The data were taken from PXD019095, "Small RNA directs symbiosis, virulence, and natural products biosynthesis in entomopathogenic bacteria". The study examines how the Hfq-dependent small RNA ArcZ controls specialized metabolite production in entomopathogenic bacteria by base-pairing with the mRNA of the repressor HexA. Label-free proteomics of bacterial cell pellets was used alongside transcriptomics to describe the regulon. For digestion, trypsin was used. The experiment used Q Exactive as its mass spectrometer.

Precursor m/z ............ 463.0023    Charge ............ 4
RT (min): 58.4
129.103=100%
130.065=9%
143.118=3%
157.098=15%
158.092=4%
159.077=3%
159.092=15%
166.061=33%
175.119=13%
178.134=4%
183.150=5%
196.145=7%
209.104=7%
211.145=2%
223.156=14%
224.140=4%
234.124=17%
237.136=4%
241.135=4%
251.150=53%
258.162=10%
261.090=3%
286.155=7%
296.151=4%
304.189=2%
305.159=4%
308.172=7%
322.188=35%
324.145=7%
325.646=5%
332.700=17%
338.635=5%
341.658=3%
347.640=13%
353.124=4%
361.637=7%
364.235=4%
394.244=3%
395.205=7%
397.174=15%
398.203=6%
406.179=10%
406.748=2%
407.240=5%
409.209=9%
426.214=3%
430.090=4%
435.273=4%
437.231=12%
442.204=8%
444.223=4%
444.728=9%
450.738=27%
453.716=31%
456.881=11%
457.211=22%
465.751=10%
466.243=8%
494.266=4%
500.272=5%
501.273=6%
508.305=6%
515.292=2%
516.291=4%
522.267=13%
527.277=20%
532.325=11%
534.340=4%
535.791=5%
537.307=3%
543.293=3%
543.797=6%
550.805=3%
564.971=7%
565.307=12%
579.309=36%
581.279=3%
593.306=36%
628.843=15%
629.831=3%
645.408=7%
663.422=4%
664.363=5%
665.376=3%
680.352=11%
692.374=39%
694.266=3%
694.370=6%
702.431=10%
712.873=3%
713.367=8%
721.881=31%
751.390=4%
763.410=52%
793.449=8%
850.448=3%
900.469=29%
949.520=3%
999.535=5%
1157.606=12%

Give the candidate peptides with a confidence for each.
GVIHWVSAVHAVAAEFR - 99%

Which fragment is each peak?
129.103 (a2) | 157.098 (b2) | 158.092 (y1-NH3) | 159.077 (internal SA) | 159.092 (W immonium) | 175.119 (y1) | 209.104 (internal HA) | 223.156 (internal IH-CO) | 237.136 (internal VH) | 251.150 (internal IH) | 258.162 (internal WV-CO) | 286.155 (internal WV) | 296.151 (internal HW-CO) | 305.159 (y2-NH3) | 308.172 (internal AVH) | 322.188 (y2) | 324.145 (internal HW) | 395.205 (internal SAVH) | 407.240 (b4) | 437.231 (internal IHW) | 444.223 (internal WVSA) | 450.738 (y8++) | 500.272 (y9++) | 522.267 (y4) | 527.277 (y14+++) | 535.791 (y10++) | 543.797 (b10++) | 564.971 (y15+++) | 565.307 (y15+++ 13C) | 579.309 (b11++) | 628.843 (b12++) | 664.363 (b13++) | 712.873 (y13-H2O++) | 713.367 (y13-NH3++) | 721.881 (y13++) | 763.410 (y7) | 850.448 (b8) | 900.469 (y8) | 949.520 (b9) | 999.535 (y9)

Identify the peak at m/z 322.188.
The peak at m/z 322.188 comes from y2, that is, the last 2 residues (FR), charge 1+.

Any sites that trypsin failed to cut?
The peptide contains none.